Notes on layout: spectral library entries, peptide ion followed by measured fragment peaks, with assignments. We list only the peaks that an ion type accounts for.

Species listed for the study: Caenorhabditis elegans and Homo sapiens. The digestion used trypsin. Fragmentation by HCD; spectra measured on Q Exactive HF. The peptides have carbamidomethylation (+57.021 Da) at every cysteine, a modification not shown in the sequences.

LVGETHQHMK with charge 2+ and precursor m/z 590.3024
84.045 5 Imm-E-18
84.081 18 Imm-K-17
86.097 67 Imm-L/I
101.072 6 Imm-Q
102.055 8 Imm-E
104.053 12 Imm-M
110.072 10 Imm-H
129.103 28 y1-18
130.087 12 y1-17
147.113 34 y1
157.097 4 VG internal
159.076 9 GE-28 internal
185.165 100 a2
187.072 8 GE internal
213.160 22 b2
266.123 4 HQ internal
269.107 5 HM internal
270.180 5 b3
278.153 13 y2
286.140 3 VGE internal
288.119 3 GET internal
391.194 8 y6^2
397.168 5 QHM internal
415.217 15 y3
425.176 4 GETH internal
446.709 3 y7-18^2
455.709 3 y7^2
484.221 28 y8^2
504.230 3 THQH internal
525.258 6 y4-18
533.758 20 y9^2
543.269 8 y4
680.327 7 y5
781.378 11 y6
949.431 6 y8-18
967.441 44 y8
1066.509 4 y9
Conf.: almost certain

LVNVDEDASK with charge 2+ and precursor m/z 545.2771
84.045 2 Imm-E-18
84.081 6 Imm-K-17
86.097 70 Imm-L/I
87.056 13 Imm-N
88.040 2 Imm-D
129.102 33 y1-18
130.087 9 y1-17
147.113 22 y1
185.165 100 a2
213.160 25 b2
216.135 2 y2-18
234.146 10 y2
287.173 2 y3-18
305.181 15 y3
327.203 8 b3
329.146 5 NVD internal
360.105 5 DED internal
420.206 11 y4
431.141 2 DEDA internal
531.242 3 y5-18
549.256 9 y5
664.282 23 y6
763.353 12 y7
838.406 3 b8-18
860.369 5 y8-17
877.393 31 y8
976.454 4 y9
Conf.: almost certain